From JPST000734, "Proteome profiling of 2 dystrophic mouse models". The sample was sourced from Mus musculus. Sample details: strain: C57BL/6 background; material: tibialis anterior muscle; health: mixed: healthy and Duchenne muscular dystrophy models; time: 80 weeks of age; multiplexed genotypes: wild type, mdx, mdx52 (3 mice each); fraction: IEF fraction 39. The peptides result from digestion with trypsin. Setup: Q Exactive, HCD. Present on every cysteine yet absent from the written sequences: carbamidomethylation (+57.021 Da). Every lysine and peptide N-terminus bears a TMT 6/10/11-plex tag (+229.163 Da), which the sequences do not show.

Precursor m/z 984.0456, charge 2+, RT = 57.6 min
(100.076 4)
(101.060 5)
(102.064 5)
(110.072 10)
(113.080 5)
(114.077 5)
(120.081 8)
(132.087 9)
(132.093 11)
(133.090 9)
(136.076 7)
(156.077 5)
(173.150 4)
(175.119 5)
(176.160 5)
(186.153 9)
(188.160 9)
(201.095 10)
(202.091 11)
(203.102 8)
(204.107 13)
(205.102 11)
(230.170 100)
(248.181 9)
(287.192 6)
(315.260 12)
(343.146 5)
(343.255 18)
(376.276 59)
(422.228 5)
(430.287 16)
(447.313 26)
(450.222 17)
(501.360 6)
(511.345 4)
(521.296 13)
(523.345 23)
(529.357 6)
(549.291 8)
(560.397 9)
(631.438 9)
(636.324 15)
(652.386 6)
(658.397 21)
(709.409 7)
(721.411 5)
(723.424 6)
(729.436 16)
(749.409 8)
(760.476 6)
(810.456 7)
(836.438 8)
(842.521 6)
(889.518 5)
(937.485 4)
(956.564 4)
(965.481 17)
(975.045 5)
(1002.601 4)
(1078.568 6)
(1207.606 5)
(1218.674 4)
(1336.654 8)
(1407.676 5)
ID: GM[Dioxidation]VSLSEIEEALAK
Assignment confidence: high
Precursor mass error: +3.5 ppm | Share of listed intensity explained: 54% | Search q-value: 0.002 | Neutral mass: 1966.077 Da | Order not shown by the fragments: none
Assigned peaks:
(100.076 4) [none]
(101.060 5) [none]
(102.064 5) [none]
(110.072 10) [none]
(113.080 5) [none]
(114.077 5) [none]
(120.081 8) [none]
(132.087 9) [none]
(132.093 11) [none]
(133.090 9) [none]
(136.076 7) [none]
(156.077 5) [none]
(173.150 4) [none]
(175.119 5) [none]
(176.160 5) [none]
(186.153 9) [none]
(188.160 9) [none]
(201.095 10) [none]
(202.091 11) [none]
(203.102 8) [none]
(204.107 13) [none]
(205.102 11) [none]
(230.170 100) [intact tag]
(248.181 9) [none]
(287.192 6) [b1]
(315.260 12) [none]
(343.146 5) [none]
(343.255 18) [none]
(376.276 59) [y1]
(422.228 5) [a2]
(430.287 16) [y2-NH3]
(447.313 26) [y2]
(450.222 17) [b2]
(501.360 6) [none]
(511.345 4) [none]
(521.296 13) [a3]
(523.345 23) [none]
(529.357 6) [none]
(549.291 8) [b3]
(560.397 9) [y3]
(631.438 9) [y4]
(636.324 15) [b4]
(652.386 6) [none]
(658.397 21) [none]
(709.409 7) [none]
(721.411 5) [a5]
(723.424 6) [none]
(729.436 16) [none]
(749.409 8) [b5]
(760.476 6) [y5]
(810.456 7) [none]
(836.438 8) [b6]
(842.521 6) [none]
(889.518 5) [y6]
(937.485 4) [a7]
(956.564 4) [none]
(965.481 17) [b7]
(975.045 5) [p-H2O++]
(1002.601 4) [y7]
(1078.568 6) [b8]
(1207.606 5) [b9]
(1218.674 4) [y9]
(1336.654 8) [b10]
(1407.676 5) [b11]